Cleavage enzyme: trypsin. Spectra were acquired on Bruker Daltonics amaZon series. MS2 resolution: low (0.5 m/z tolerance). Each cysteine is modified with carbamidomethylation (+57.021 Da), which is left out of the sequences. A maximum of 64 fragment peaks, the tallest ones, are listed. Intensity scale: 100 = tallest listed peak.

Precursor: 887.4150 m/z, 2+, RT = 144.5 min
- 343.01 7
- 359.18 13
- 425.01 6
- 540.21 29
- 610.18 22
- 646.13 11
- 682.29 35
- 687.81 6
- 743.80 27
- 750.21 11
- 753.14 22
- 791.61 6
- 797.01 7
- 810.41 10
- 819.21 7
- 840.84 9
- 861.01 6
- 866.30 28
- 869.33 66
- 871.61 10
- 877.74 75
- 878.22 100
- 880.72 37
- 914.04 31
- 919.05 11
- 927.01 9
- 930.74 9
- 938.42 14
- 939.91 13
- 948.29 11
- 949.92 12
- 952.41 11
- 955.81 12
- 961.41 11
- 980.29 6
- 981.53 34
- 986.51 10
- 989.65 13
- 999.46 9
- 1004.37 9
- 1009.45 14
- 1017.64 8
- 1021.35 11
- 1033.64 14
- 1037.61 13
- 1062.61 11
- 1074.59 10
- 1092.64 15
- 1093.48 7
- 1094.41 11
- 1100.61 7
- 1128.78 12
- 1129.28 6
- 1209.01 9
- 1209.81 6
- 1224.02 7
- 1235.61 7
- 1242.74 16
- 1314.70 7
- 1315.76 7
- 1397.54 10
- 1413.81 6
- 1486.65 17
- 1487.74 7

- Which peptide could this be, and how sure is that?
  WTTAADFDLAAAYETK
Conf.: 99%

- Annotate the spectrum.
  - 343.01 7 [unassigned]
- 359.18 13 [y3-H2O]
- 425.01 6 [unassigned]
- 540.21 29 [y4]
- 610.18 22 [unassigned]
- 646.13 11 [b6]
- 682.29 35 [y6]
- 687.81 6 [unassigned]
- 743.80 27 [y14++]
- 750.21 11 [unassigned]
- 753.14 22 [y7]
- 791.61 6 [unassigned]
- 797.01 7 [unassigned]
- 810.41 10 [unassigned]
- 819.21 7 [unassigned]
- 840.84 9 [unassigned]
- 861.01 6 [unassigned]
- 866.30 28 [y8]
- 869.33 66 [unassigned]
- 871.61 10 [unassigned]
- 877.74 75 [unassigned]
- 878.22 100 [p-H2O++]
- 880.72 37 [unassigned]
- 914.04 31 [unassigned]
- 919.05 11 [unassigned]
- 927.01 9 [unassigned]
- 930.74 9 [unassigned]
- 938.42 14 [unassigned]
- 939.91 13 [unassigned]
- 948.29 11 [unassigned]
- 949.92 12 [unassigned]
- 952.41 11 [unassigned]
- 955.81 12 [unassigned]
- 961.41 11 [unassigned]
- 980.29 6 [unassigned]
- 981.53 34 [y9]
- 986.51 10 [unassigned]
- 989.65 13 [unassigned]
- 999.46 9 [unassigned]
- 1004.37 9 [unassigned]
- 1009.45 14 [unassigned]
- 1017.64 8 [unassigned]
- 1021.35 11 [b9]
- 1033.64 14 [unassigned]
- 1037.61 13 [unassigned]
- 1062.61 11 [unassigned]
- 1074.59 10 [b10-H2O]
- 1092.64 15 [b10]
- 1093.48 7 [b10 isotope]
- 1094.41 11 [unassigned]
- 1100.61 7 [unassigned]
- 1128.78 12 [unassigned]
- 1129.28 6 [unassigned]
- 1209.01 9 [unassigned]
- 1209.81 6 [unassigned]
- 1224.02 7 [unassigned]
- 1235.61 7 [unassigned]
- 1242.74 16 [unassigned]
- 1314.70 7 [y12]
- 1315.76 7 [y12 isotope]
- 1397.54 10 [b13]
- 1413.81 6 [unassigned]
- 1486.65 17 [y14]
- 1487.74 7 [y14 isotope]